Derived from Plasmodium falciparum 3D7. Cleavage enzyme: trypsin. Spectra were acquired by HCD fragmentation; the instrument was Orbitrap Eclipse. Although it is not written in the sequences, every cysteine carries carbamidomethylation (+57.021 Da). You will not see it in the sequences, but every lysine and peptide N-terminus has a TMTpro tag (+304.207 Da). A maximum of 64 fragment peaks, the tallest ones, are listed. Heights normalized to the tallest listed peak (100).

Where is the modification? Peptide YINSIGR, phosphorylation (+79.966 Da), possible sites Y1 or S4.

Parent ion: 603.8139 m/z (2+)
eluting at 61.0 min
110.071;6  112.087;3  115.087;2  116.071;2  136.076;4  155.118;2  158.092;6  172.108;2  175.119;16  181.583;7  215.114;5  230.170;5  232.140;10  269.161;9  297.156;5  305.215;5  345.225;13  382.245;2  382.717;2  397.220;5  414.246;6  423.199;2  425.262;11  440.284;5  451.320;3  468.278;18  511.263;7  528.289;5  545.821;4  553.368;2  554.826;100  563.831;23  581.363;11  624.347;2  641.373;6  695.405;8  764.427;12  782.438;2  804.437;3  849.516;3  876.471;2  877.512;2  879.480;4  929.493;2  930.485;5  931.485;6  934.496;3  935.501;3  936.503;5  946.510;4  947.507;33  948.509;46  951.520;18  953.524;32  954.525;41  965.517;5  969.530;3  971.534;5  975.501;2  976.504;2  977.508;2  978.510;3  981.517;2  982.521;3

On the basis of b1 at 468.278, b2 at 581.363 and b3 at 695.405, the site that fits is S4, not Y1. The position is S4, as in YINS(ph)IGR.

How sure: 0.99
Peaks accounted for:
112.087: R-NH3 immonium
136.076: Y immonium
158.092: y1-NH3
175.119: y1
215.114: y2-NH3
232.140: y2
305.215: cleaved tag
345.225: y3
414.246: y4-H3PO4
440.284: a1
468.278: b1
528.289: y5-H3PO4
553.368: a2
554.826: precursor-H3PO4 2+
581.363: b2
641.373: y6-H3PO4
695.405: b3
764.427: b4-H3PO4
877.512: b5-H3PO4